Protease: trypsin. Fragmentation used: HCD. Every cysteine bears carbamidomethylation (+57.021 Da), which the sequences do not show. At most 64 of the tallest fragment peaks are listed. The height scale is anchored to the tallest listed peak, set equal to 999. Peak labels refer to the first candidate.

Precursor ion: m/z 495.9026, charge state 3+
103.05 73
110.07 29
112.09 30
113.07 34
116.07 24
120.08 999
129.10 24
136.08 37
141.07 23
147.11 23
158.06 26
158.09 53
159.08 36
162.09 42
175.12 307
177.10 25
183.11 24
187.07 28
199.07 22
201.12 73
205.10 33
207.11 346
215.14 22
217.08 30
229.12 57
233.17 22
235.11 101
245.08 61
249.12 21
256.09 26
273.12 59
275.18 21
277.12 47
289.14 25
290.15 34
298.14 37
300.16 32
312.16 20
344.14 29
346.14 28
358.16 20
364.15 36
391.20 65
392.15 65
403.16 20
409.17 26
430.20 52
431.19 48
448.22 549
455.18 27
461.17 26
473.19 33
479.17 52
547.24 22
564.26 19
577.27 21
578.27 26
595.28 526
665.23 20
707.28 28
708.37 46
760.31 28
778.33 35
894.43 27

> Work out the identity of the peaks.
175.12 (y1); 290.15 (y2); 391.20 (y3); 448.22 (y4); 595.28 (y5); 298.14 (y5++); 708.37 (y6); 894.43 (y8); 235.11 (b2); 364.15 (b3); 479.17 (b4); 707.28 (b6); 778.33 (b7); 158.09 (y1-NH3); 273.12 (y2-NH3); 430.20 (y4-H2O); 431.19 (y4-NH3); 577.27 (y5-H2O); 289.14 (y5-H2O++); 346.14 (b3-H2O); 461.17 (b4-H2O); 760.31 (b7-H2O); 207.11 (a2); 141.07 (internal GT-H2O); 159.08 (internal GT); 177.10 (internal FG-CO); 187.07 (internal DA); 199.07 (internal TD-H2O); 201.12 (internal DL-CO); 205.10 (internal FG); 217.08 (internal TD); 229.12 (internal DL); 245.08 (internal ED); 249.12 (internal FE-CO); 277.12 (internal FE); 300.16 (internal LDA); 344.14 (internal DLD); 358.16 (internal EDL); 392.15 (internal FED); 473.19 (internal EDLD); 112.09 (immonium R-NH3); 120.08 (immonium F)

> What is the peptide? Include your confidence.
SFEDLDALFGTDR
Match confidence: very high

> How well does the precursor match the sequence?
Calculation gives m/z 495.9001, hence an error of +5.1 ppm.

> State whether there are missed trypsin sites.
Zero missed sites.

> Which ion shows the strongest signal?
m/z 120.08: immonium F, the immonium ion of phenylalanine.

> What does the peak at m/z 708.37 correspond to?
Identity of m/z 708.37: y6 - the last 6 residues (LFGTDR), charge 1+.